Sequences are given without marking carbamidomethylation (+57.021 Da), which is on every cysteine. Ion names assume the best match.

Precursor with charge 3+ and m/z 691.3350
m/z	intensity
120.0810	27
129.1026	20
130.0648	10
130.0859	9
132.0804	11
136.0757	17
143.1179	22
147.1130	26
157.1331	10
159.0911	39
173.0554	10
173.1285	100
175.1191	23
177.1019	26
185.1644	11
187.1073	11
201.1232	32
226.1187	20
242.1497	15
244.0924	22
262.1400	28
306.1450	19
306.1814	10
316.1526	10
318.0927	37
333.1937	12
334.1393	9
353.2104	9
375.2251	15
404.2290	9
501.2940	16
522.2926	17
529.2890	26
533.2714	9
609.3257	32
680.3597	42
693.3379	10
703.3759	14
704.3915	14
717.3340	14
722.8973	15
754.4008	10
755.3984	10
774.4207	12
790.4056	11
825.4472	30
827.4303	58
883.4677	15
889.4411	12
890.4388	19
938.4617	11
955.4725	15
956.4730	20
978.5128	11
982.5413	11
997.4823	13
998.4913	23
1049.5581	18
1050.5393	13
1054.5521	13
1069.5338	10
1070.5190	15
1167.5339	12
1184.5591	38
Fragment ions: none
Possible sequences: unassigned
Measured neutral mass: 2070.983 Da

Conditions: Proteins were proteolysed with trypsin. Fragmentation: HCD; instrument: Q Exactive Plus.